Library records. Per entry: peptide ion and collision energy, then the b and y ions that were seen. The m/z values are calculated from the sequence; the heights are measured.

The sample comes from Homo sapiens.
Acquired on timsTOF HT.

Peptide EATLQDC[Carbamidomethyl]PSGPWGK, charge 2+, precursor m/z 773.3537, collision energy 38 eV
204.134(50) = y2
302.135(25) = b3
390.214(24) = y3
415.219(35) = b4
487.266(64) = y4
543.277(83) = b5
544.288(100) = y5
631.320(21) = y6
658.304(28) = b6
728.373(24) = y7
818.335(35) = b7
888.403(27) = y8
1002.420(22) = b9
1003.430(56) = y9
1059.441(14) = b10
1131.489(22) = y10
1244.573(34) = y11
1342.573(26) = b12

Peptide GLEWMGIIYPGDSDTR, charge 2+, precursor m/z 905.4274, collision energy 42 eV
276.167(13) = y2
300.155(14) = b3
391.194(20) = y3
478.226(15) = y4
486.235(36) = b4
593.253(6) = y5
617.275(41) = b5
650.274(30) = y6
674.297(33) = b6
747.327(100) = y7
787.381(37) = b7
900.465(14) = b8
910.390(54) = y8
1023.474(52) = y9
1063.528(13) = b9
1136.558(8) = y10
1160.581(5) = b10
1193.580(37) = y11
1324.620(10) = y12
1510.699(6) = y13

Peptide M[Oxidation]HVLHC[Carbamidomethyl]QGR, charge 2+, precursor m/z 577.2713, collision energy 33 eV
285.102(52) = b2
384.170(59) = b3
497.254(48) = b4
520.230(36) = y4
634.313(38) = b5
657.289(100) = y5
770.373(94) = y6
869.441(34) = y7
922.402(73) = b7
1006.500(32) = y8

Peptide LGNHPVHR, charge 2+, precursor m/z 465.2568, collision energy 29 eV
312.178(12) = y2
411.246(9) = y3
422.215(13) = b4
508.299(100) = y4
519.267(13) = b5
618.336(18) = b6
645.358(15) = y5
755.395(10) = b7
759.401(12) = y6
816.422(22) = y7